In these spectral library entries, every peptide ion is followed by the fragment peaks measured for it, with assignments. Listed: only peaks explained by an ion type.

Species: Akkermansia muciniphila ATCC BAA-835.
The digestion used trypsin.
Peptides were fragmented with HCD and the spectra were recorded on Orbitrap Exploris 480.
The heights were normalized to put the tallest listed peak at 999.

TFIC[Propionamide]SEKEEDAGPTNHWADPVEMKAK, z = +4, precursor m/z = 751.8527
110.071 75 H immonium
120.081 92 F immonium
129.102 222 y1-H2O
159.092 35 W immonium
218.150 65 y2
221.128 999 a2
249.123 531 b2
260.143 74 int. MK
288.137 63 int. IC[Propionamide]
346.246 48 y3
362.207 59 b3
401.728 56 y7 2+
477.286 71 y4
606.329 68 y5
656.333 69 y11 2+
802.450 312 y7
812.400 90 y14 2+
823.722 79 y22 3+
840.910 133 y15 2+
881.735 372 y23 3+
917.477 68 y8
919.430 344 y24 3+
933.944 75 y17 2+
968.460 32 y25 3+
988.515 148 y9
998.465 57 y18 2+
1062.992 65 y19 2+
1101.982 39 b19 2+
1174.594 110 y10
1235.064 43 y22 2+
P(correct): 85%

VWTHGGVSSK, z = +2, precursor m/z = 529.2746
110.071 146 H immonium
129.102 303 y1-H2O
130.086 96 y1-NH3
147.113 207 y1
159.091 110 W immonium
216.134 38 y2-H2O
234.145 123 y2
239.114 92 int. TH
258.161 322 a2
286.155 303 b2
321.177 87 y3
336.177 259 y7 2+
351.177 39 int. HGGV
377.696 105 y8-H2O 2+
386.701 324 y8 2+
470.735 70 y9-H2O 2+
471.230 141 y9-NH3 2+
477.267 90 y5
479.741 379 y9 2+
520.271 169 p-H2O 2+
534.288 546 y6
638.304 64 b6
653.336 45 y7-H2O
671.347 506 y7
709.377 35 a7
737.370 84 b7
754.385 92 y8-H2O
772.395 999 y8
806.393 41 b8-H2O
958.474 130 y9
P(correct): 99%